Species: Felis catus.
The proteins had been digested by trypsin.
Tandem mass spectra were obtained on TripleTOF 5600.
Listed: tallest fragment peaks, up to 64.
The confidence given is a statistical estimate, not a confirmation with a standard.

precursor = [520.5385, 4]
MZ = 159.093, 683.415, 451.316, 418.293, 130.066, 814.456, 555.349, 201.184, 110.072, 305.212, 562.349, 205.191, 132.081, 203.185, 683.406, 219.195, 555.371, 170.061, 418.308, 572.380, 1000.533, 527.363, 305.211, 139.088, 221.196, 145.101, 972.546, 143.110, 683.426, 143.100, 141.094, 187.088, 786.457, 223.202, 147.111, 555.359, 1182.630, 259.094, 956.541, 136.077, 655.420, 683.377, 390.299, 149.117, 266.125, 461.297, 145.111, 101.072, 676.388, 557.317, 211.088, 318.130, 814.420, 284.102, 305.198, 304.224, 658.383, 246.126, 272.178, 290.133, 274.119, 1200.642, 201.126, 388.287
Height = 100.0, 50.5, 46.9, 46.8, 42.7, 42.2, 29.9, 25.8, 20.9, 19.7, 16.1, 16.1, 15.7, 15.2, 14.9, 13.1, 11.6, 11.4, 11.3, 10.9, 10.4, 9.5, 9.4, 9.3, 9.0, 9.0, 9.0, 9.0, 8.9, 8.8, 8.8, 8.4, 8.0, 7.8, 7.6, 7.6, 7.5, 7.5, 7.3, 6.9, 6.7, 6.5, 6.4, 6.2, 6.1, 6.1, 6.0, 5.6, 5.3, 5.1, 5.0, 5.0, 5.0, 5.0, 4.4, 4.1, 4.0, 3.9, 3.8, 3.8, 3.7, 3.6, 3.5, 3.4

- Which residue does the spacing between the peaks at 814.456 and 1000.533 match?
  Here the gap is 186.077, a match for tryptophan (W) with its residue mass of 186.079.

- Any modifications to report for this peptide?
  Yes, the peptide bears an iTRAQ 8-plex tag on the N-terminus and an iTRAQ 8-plex tag on K11.

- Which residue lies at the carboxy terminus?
  Lysine (K)

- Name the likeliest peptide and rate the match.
  [iTRAQ8plex]-LHQMWLSWNQK[iTRAQ8plex] (confidence 0.99)

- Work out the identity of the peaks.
  - immonium Q, 101.072
- immonium H, 110.072
- immonium W, 159.093
- int SW-CO, 246.126
- int HQ, 266.125
- int SW, 274.119
- intact tag, 305.212
- a1, 390.299
- b1, 418.293
- y1, 451.316
- a2, 527.363
- b2, 555.359
- b6++, 557.317
- y2-NH3, 562.349
- a3, 655.420
- y3-NH3, 676.388
- b3, 683.415
- a4, 786.457
- b4, 814.456
- a5, 972.546
- b5, 1000.533
- b7-H2O, 1182.630
- b7, 1200.642

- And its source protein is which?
  Perilipin (PLIN3, A0ABI8AS21), residues 307 to 317.

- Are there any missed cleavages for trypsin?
  None.